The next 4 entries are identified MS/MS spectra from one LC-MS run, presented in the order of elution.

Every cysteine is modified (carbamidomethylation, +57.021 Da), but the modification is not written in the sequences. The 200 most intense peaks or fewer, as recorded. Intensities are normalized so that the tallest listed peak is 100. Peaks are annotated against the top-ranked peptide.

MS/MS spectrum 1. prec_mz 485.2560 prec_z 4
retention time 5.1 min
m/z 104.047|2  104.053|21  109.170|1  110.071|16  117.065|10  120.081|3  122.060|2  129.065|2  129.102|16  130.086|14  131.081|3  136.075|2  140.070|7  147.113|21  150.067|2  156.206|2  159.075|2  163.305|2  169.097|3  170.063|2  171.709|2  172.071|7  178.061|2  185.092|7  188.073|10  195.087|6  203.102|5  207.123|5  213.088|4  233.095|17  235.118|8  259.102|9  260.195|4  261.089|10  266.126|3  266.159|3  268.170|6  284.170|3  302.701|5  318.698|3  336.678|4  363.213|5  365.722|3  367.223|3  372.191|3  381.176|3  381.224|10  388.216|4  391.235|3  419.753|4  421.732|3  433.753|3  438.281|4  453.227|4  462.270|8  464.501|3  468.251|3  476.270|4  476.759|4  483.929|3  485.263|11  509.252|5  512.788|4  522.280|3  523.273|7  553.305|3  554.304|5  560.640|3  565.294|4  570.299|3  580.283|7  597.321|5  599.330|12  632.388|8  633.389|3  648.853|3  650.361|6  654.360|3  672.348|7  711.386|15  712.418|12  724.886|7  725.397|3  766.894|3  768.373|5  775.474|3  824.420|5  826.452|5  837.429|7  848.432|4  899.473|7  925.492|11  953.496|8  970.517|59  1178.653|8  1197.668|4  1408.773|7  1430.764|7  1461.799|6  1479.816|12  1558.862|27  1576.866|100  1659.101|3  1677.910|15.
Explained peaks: y1 (147.113); y2 (284.170); y3 (381.224); y5 (553.305); y6 (654.360); y8 (848.432); y11(2+) (570.299); y13 (1408.773); y14 (1479.816); y15 (1576.866); y16 (1677.910); b2 (261.089); y1-18 (129.102); y1-17 (130.086); y2-18 (266.159); y3-18 (363.213); y14-18 (1461.799); y15-18 (1558.862); a2 (233.095); internal GT-28 (131.081); internal GT (159.075); internal PA (169.097); internal TT-18 (185.092); internal HG (195.087); internal TT (203.102); internal PH-28 (207.123); internal PH (235.118); internal PAIR (438.281); internal PAIRPP (632.388); M immonium (104.053); H immonium (110.071); internal PAIRPP isotope (633.389)
Match: METPAIRPPPHGTTAPHK
Estimated confidence: 99%

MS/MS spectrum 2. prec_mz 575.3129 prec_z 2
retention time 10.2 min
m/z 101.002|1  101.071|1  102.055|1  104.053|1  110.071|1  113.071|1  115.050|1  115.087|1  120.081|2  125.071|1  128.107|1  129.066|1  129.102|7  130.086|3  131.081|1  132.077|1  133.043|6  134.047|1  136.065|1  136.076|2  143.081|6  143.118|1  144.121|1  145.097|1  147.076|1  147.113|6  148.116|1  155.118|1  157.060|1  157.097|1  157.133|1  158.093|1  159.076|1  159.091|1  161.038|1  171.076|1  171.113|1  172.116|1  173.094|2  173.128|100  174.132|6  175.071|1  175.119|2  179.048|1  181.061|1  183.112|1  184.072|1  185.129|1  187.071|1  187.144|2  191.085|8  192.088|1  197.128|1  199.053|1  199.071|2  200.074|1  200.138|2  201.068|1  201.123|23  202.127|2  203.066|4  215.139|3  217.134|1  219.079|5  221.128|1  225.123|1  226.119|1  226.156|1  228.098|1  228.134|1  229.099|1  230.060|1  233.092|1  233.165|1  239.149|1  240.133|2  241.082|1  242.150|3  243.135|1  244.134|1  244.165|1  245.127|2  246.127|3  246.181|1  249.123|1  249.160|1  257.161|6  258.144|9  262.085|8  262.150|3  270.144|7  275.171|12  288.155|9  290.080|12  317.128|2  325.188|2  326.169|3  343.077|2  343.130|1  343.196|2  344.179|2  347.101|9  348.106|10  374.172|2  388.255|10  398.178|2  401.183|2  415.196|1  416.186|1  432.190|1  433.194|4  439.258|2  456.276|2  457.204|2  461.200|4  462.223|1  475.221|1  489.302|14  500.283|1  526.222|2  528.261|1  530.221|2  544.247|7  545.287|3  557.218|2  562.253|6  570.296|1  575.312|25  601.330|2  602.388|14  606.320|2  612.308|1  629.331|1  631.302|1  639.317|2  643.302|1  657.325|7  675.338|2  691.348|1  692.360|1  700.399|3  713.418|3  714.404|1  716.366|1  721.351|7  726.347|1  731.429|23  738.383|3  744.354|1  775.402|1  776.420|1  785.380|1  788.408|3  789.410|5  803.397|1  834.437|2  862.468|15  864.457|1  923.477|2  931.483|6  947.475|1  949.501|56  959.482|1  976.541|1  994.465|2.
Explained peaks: y1 (147.113); y2 (275.171); y3 (388.255); y4 (489.302); y5 (602.388); y6 (731.429); y7 (862.468); y8 (949.501); b2 (201.123); b3 (288.155); y1-18 (129.102); y1-17 (130.086); y2-18 (257.161); y2-17 (258.144); y6-18 (713.418); y6-17 (714.404); y8-18 (931.483); b2-18 (183.112); b3-18 (270.144); b4-18 (401.183); b7-18 (744.354); a2 (173.128); parent(2+) (575.312); internal LT-28 (187.144); internal SM-28 (191.085); internal LT-18 (197.128); internal SM-18 (201.068); internal LT (215.139); internal SM (219.079); internal EL-18 (225.123); internal IQ (242.150); internal EL (243.135); internal TIQ-18 (325.188); internal ELT-18 (326.169); internal TIQ (343.196); internal ELT (344.179); internal MEL (374.172); internal MELT (475.221); Q immonium (101.071); E immonium (102.055); M immonium (104.053); y1 isotope (148.116); a2 isotope (174.132); internal SM-28 isotope (192.088); b2 isotope (202.127)
Match: SLSMELTIQK
Estimated confidence: 99%

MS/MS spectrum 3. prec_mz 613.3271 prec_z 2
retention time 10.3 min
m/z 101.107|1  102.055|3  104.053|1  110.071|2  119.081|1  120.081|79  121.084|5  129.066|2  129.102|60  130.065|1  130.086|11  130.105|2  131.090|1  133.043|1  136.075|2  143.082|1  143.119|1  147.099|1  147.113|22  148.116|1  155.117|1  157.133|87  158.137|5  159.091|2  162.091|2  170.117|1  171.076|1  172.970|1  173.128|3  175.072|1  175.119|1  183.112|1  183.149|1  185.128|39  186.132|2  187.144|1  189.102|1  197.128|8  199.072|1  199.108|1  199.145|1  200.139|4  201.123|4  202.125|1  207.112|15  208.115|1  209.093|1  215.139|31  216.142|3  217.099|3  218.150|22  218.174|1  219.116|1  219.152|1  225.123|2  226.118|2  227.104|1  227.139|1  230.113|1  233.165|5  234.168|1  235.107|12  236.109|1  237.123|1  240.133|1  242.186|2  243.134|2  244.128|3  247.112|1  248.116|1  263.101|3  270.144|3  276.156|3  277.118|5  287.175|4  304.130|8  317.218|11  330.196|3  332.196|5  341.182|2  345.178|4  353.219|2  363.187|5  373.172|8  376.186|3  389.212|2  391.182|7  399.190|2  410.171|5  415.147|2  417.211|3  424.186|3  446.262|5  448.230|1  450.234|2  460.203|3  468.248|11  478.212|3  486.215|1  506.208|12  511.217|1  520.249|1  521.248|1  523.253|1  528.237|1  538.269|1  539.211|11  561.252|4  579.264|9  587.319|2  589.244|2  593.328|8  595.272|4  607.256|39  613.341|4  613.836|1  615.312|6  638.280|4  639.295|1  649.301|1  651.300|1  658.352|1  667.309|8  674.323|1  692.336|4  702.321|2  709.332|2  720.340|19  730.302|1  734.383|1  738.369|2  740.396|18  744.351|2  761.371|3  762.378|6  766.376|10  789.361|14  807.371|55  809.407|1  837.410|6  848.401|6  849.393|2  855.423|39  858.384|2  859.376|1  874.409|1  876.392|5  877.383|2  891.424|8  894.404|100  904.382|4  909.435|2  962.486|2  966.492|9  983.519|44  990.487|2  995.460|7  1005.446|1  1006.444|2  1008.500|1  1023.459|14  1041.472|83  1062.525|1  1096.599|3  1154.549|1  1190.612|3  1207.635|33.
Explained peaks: y1 (147.113); y2 (218.150); y3 (317.218); y4 (446.262); y5 (593.328); y6 (740.396); y7 (855.423); y8 (983.519); y9 (1096.599); b2 (243.134); b7 (909.435); b8 (1008.500); y1-18 (129.102); y1-17 (130.086); y2-18 (200.139); y2-17 (201.123); y7-18 (837.410); y8-17 (966.492); b2-18 (225.123); b3-18 (353.219); b4-18 (468.248); b5-18 (615.312); b6-18 (762.378); b7-18 (891.424); b8-18 (990.487); a1 (102.055); a2 (215.139); internal FEV (376.186); internal DFF (410.171); internal FFE (424.186); internal FFEV (523.253); internal KDFF (538.269); internal DFFE (539.211); K immonium (101.107); F immonium (120.081); F immonium isotope (121.084); y1-18 isotope (130.105); y1-17 isotope (131.090); y1 isotope (148.116); y2-17 isotope (202.125); a2 isotope (216.142); y2 isotope (219.152)
Match: EIKDFFEVAK
Estimated confidence: 99%

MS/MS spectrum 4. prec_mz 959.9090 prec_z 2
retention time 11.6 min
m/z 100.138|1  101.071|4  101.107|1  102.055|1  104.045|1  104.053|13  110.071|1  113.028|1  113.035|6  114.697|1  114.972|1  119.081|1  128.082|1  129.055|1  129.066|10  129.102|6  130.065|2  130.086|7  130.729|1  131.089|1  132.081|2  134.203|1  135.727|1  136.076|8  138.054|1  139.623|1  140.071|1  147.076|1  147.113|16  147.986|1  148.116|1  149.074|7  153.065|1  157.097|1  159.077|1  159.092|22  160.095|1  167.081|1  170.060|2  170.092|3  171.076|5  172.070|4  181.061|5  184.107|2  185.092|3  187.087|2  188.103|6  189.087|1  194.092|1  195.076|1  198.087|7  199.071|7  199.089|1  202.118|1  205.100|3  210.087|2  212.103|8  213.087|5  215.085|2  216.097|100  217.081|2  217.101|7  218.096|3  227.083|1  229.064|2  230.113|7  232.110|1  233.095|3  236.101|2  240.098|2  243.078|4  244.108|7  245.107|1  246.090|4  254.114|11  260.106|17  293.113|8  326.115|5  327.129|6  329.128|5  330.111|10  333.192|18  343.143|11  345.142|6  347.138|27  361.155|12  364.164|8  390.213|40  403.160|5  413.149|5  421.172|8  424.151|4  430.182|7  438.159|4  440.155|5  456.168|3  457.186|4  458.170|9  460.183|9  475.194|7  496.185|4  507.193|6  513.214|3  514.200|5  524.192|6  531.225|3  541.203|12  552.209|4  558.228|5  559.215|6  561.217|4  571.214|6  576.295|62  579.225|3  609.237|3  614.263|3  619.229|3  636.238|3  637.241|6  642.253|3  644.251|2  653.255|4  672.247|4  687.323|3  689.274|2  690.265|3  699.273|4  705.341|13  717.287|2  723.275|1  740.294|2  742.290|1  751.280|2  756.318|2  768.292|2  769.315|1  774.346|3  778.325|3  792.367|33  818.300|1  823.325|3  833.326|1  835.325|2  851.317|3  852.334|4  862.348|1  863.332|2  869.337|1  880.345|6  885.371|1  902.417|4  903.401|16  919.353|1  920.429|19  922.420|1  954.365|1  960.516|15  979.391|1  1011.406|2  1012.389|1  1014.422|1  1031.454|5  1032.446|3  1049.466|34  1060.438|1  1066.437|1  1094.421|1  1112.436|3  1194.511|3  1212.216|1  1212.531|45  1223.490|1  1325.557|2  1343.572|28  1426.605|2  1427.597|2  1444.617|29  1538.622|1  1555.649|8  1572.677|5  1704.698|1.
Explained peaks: y1 (147.113); y2 (333.192); y3 (390.213); y4 (576.295); y5 (705.341); y6 (792.367); y7 (920.429); y8 (1049.466); y9 (1212.531); y10 (1343.572); y11 (1444.617); y12 (1572.677); b2 (216.097); b3 (347.138); b4 (475.194); y1-18 (129.102); y1-17 (130.086); y5-18 (687.323); y7-18 (902.417); y7-17 (903.401); y8-18 (1031.454); y9-18 (1194.511); y10-18 (1325.557); y11-18 (1426.605); y11-17 (1427.597); y12-17 (1555.649); y12-17(2+) (778.325); b2-18 (198.087); b2-17 (199.071); b3-18 (329.128); b3-17 (330.111); b4-18 (457.186); b4-17 (458.170); b5-18 (558.228); b5-17 (559.215); b6-18 (689.274); b6-17 (690.265); b7-18 (852.334); a2 (188.103); internal SE-28 (189.087); internal QT-28 (202.118); internal TM-28 (205.100); internal QT-18 (212.103); internal TM-18 (215.085); internal SE (217.081); internal NM-28 (218.096); internal QT (230.113); internal MQ-28 (232.110); internal TM (233.095); internal WG (244.108); internal NM (246.090); internal MQ (260.106); internal YE (293.113); internal EQS-18 (327.129); internal MQT-18 (343.143); internal EQS (345.142); internal MQT (361.155); internal SEW (403.160); internal YEQ (421.172); internal MYE (424.151); internal SEWG (460.183); internal MYEQ (552.209); Q immonium (101.071); K immonium (101.107); E immonium (102.055); M immonium (104.053); Y immonium (136.076); W immonium (159.092); y1-17 isotope (131.089); y1 isotope (148.116); W immonium isotope (160.095); b2-18 isotope (199.089); b2 isotope (217.101)
Match: TNMQTMYEQSEWGWK
Estimated confidence: 99%

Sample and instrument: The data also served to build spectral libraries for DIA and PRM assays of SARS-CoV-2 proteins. The digest was prepared with trypsin. The peptides were measured on Orbitrap Fusion Lumos.